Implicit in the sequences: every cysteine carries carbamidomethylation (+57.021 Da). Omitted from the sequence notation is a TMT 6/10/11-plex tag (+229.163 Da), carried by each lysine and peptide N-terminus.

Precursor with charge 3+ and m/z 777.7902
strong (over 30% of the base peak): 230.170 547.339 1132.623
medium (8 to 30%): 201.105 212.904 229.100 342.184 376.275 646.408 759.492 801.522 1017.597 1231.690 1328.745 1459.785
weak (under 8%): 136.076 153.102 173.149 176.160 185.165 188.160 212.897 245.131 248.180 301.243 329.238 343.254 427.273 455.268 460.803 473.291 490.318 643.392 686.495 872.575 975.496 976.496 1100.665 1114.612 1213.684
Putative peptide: VKDAEEVPM(+15.99)VLVGNK (good)
Modifications: oxidation on M9
Elemental formula: C95[13C]12H182N21[15N]3O30S
Error: -0.0 ppm
Intensity explained: 36%
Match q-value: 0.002
Measured neutral mass: 2330.349 Da
Labelled peaks:
m/z 230.170: cleaved tag
m/z 301.243: a1
m/z 329.238: b1
m/z 376.275: y1
m/z 473.291: y2-NH3
m/z 490.318: y2
m/z 547.339: y3
m/z 646.408: y4
m/z 686.495: b2
m/z 759.492: y5
m/z 801.522: b3

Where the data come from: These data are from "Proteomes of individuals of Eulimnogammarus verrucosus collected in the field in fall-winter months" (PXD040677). Conditions of this sample: organism: Eulimnogammarus verrucosus; material: whole body; setting: lake littoral, field collected. Proteins were digested with trypsin. The instrument in this experiment was Q Exactive HF. Peaks come from MaxQuant's processed lists, in which most multiply charged fragments are given as 1+.